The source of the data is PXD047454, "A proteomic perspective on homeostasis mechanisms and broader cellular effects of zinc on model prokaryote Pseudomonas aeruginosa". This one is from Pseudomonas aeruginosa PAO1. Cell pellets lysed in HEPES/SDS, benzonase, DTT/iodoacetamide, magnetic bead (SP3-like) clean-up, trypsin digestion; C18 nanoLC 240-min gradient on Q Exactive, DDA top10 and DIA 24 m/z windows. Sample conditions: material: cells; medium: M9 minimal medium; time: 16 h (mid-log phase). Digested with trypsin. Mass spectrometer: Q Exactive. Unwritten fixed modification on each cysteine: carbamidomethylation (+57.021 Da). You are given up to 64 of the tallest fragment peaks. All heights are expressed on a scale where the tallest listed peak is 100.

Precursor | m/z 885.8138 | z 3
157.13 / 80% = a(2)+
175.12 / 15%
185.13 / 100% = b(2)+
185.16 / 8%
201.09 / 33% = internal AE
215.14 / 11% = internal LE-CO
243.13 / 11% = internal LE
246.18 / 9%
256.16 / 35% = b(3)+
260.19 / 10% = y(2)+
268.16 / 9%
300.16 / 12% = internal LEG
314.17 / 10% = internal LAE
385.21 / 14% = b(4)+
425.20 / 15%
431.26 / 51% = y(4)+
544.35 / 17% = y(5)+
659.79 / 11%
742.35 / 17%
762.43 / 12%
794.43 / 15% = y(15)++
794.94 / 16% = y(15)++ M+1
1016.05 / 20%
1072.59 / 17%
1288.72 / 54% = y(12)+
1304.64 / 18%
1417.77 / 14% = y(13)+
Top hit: ALAEQLEALEGLEPAKSDFVIGNIK, probability 90%
Modified residues: none
Precursor mass error: +1.1 ppm
Explained intensity: 76%
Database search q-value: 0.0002
Organism: Pseudomonas aeruginosa
Precursor neutral mass: 2654.420 Da
Order not shown by the fragments: A1-L2, Q5-E10, G11-L12, P14-V20, G22-N23, I24-K25